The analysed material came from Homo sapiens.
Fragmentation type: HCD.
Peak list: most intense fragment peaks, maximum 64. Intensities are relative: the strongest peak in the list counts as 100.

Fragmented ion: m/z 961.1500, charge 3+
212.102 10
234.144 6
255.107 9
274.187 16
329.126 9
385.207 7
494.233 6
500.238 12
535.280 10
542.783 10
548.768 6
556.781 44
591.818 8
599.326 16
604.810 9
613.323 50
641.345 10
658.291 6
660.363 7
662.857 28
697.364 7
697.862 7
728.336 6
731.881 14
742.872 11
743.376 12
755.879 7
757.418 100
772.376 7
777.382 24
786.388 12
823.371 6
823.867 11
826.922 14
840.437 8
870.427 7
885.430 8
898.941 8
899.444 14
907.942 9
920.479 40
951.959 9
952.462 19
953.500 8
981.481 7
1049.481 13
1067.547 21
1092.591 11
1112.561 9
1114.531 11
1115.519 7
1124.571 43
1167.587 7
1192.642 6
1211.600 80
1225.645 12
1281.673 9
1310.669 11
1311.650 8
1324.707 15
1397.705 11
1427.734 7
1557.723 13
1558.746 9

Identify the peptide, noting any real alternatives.
1. [Carbamyl]-TQPLQHHNLLVC[Carbamidomethyl]SVSGFYPGSIEVR, probability 99%

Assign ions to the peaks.
757.418 y_7; 1211.600 y_11; 613.323 b_10 2+; 556.781 b_9 2+; 1124.571 y_10; 920.479 y_8; 662.857 b_11 2+; 777.382 b_13-H2O 2+; 1067.547 y_9; 274.187 y_2; 1324.707 b_11; 899.444 b_16-NH3 2+; 826.922 b_14-H2O 2+; 1557.723 y_14; 500.238 b_8 2+; 786.388 b_13 2+; 1225.645 b_10; 743.376 b_12 2+ isotope; 742.872 b_12 2+; 1310.669 y_12; 1397.705 y_13; 1112.561 b_9; 255.107 b_2-H2O; 604.810 b_10-NH3 2+; 907.942 b_16 2+; 898.941 b_16-H2O 2+; 885.430 b_7; 870.427 b_15-H2O 2+; 660.363 y_6; 981.481 b_17 2+

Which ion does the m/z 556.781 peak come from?
At m/z 556.781 the ion is b_9 2+, which denotes the first 9 residues (TQPLQHHNL), charge 2+.

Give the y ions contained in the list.
y2, y6, y7, y8, y9, y10, y11, y12, y13 and y14.